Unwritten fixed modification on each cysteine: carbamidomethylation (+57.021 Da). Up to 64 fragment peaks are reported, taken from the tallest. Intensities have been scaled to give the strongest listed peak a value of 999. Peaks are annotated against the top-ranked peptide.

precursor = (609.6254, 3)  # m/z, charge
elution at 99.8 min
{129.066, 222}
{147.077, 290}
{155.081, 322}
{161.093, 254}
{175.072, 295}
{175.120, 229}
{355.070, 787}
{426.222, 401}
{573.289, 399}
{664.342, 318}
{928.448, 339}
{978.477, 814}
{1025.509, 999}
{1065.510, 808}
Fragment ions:
y(1): 175.120
y(3): 426.222
y(4): 573.289
y(7): 978.477
y(8): 1065.510
b(2): 175.072
a(2): 147.077
Leading candidate: SSTSTGQLSYELFHNR [highly likely]
Mass error: -2.8 ppm
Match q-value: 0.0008
Source protein: Dimethylglycine dehydrogenase, mitochondrial (CELE_Y37E3.17, A0A486WWC6)
Location: 651-666
Taxon: Caenorhabditis elegans
Neutral mass: 1825.854 Da
Residues the ladder does not order: T3-L8, Y10-L12, H14-N15

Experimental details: Organism: Caenorhabditis elegans. Experimental condition: material: whole animals, neuronal proteins labelled by TurboID; genotype: pkc-1(nj3) loss of function; pan-neuronal TurboID; time: young adult; extract: streptavidin-enriched proteins, total peptides. The protein sample was treated with trypsin for digestion. Fragmentation: HCD; instrument: Q Exactive HF.